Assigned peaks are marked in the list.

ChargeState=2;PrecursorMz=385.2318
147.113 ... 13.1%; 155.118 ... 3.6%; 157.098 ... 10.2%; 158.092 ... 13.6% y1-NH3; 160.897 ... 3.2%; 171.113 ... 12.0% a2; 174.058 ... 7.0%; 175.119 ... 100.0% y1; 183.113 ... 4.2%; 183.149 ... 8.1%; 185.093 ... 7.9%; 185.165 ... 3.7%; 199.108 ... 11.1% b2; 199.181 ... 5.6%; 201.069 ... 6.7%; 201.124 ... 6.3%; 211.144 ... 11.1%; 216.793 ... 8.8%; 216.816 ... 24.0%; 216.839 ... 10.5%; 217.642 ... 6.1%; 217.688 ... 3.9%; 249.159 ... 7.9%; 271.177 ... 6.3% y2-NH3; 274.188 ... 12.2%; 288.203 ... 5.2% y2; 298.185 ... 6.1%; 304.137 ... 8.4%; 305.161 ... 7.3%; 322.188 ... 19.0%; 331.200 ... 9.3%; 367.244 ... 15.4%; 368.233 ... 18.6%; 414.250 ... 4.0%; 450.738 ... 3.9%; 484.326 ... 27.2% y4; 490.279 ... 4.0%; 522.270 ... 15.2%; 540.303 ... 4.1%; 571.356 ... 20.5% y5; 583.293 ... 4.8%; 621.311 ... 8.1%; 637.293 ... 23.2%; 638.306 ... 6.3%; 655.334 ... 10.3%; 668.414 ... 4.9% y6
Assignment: TPSPVLR (0.95)
Modifications: none
Theoretical neutral mass: 768.4494 Da
Precursor error: -0.4 ppm
Explained intensity: 38%
Bond coverage: 5 of 6
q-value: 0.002
Observed mass: 768.449 Da

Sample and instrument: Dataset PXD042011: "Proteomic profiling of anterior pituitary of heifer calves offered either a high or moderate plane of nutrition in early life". Material from Bos taurus was analysed. Recorded for this sample: material: anterior pituitary; time: 21 weeks of age. Digestion: trypsin. Instrument and fragmentation method: Q Exactive HF, HCD.